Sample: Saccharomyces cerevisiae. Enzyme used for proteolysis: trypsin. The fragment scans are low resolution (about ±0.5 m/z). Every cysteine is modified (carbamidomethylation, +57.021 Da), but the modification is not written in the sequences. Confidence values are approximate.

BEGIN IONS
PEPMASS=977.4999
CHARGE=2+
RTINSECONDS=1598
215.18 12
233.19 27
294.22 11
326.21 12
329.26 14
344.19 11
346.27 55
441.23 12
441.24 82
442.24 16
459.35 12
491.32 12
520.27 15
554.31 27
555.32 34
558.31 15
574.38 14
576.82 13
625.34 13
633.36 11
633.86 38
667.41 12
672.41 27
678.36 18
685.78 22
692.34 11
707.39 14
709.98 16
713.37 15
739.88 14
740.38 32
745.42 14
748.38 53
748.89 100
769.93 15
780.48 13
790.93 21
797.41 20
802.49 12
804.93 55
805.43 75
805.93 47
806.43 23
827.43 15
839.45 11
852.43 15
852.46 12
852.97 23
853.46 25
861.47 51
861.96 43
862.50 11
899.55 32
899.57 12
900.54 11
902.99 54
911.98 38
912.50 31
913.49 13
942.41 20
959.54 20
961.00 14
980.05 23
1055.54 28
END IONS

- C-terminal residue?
  L/I = leucine or isoleucine.

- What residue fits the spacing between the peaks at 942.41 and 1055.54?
  The gap equals 113.13 and corresponds to leucine or isoleucine (L/I), which has a residue mass of 113.08.

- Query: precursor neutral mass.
  Neutral mass: 1952.985 Da; formula: (m/z − 1.00728) × 2.

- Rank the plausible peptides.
  SFNQHVNDLPIDDILTL - high, 99%

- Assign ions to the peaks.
  215.18 is y2-H2O, 233.19 is y2, 346.27 is y3, 459.35 is y4, 574.38 is y5, 713.37 is b6, 748.38 is b13^2+, 802.49 is y7, 804.93 is b14^2+, 827.43 is b7, 861.47 is b15^2+, 899.55 is y8, 911.98 is b16^2+, 942.41 is b8, 1055.54 is b9

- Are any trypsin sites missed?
  Missed sites: 0.

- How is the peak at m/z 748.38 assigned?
  Identity of m/z 748.38: b13^2+ - the first 13 residues (SFNQHVNDLPIDD), charge 2+.